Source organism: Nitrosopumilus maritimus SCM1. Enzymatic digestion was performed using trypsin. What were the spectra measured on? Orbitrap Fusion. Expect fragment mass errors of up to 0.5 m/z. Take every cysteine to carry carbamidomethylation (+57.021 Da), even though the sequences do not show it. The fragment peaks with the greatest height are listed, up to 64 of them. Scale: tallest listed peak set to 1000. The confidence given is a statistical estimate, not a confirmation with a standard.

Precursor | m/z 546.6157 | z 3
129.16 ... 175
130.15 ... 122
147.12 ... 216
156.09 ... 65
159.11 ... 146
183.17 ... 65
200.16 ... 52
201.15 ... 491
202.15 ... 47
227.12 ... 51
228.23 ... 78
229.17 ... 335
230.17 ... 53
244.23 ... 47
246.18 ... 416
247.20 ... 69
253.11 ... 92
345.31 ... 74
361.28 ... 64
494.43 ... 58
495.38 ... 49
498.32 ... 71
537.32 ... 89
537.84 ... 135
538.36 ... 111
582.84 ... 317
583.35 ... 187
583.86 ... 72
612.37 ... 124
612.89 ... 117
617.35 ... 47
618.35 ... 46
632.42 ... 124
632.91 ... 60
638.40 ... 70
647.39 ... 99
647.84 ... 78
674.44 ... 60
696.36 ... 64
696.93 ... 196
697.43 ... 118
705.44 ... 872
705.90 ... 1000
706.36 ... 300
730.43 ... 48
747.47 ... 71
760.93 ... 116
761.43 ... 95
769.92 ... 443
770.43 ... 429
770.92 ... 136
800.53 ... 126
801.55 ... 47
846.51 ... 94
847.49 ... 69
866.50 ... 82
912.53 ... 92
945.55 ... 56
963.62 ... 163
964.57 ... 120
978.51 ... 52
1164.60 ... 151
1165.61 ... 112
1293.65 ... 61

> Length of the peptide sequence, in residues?
Length: 13 residues.

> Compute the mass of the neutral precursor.
Taking the proton mass 1.00728 off the m/z and then multiplying by 3 gives 1636.825 Da.

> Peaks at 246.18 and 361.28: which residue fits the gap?
The residue mass of aspartate (D) is 115.03, which matches the gap of 115.10.

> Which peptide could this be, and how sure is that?
* VEWTRPEIEHDVK (very high)

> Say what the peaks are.
147.12 = y1; 246.18 = y2; 361.28 = y3; 612.37 = y10^2; 705.44 = y11^2; 769.92 = y12^2; 229.17 = b2; 129.16 = y1-H2O; 228.23 = y2-H2O; 760.93 = y12-H2O^2; 201.15 = a2; 159.11 = immonium W

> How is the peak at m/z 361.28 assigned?
The identity of the m/z 361.28 peak is y3: the last 3 residues (DVK), charge 1+.

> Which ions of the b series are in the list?
b2.